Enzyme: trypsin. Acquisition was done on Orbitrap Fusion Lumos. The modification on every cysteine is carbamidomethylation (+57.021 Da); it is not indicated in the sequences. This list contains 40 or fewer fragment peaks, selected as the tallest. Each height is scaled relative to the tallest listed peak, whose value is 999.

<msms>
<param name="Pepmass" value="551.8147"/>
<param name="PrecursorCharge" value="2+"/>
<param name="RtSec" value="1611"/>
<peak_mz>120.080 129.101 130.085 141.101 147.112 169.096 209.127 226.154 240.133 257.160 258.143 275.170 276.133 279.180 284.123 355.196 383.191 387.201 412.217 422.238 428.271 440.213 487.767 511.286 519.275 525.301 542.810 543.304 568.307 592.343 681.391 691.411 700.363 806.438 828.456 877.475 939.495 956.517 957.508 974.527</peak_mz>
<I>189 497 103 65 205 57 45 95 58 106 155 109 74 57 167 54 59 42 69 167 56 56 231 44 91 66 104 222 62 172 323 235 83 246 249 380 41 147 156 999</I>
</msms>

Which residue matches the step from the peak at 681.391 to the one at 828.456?
The peaks are 147.065 apart, matching phenylalanine (F) with residue mass 147.068.

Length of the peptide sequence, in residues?
Number of residues: 10.

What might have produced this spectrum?
KPADVGLFQK
Probability correct: 99%

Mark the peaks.
y9 974.527; y1-H2O 129.101; y8 877.475; b7 681.391; b8 828.456; y7 806.438; y6 691.411; y9 2+ 487.767; precursor-NH3 2+ 543.304; y1 147.112; imm. F 120.080; y5 592.343; y3 422.238; int PAD 284.123; y9-NH3 957.508; y2-NH3 258.143; b9 956.517; y2 275.170; y2-H2O 257.160; precursor-H2O 2+ 542.810; y1-NH3 130.085; b2 226.154; int FQ 276.133; b4 412.217; int PA-CO 141.101; b6 568.307; int PADV 383.191; b3-H2O 279.180; int PA 169.096; int PADVG 440.213; b2-NH3 209.127; b5 511.286; b9-NH3 939.495

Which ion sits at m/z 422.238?
The peak at m/z 422.238 is the ion y3, which here means the last 3 residues (FQK), charge 1+.

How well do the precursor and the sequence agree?
The theoretical value, m/z 551.8164, yields a relative error of -3.1 ppm.

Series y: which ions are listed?
y1, y2, y3, y5, y6, y7, y8 and y9.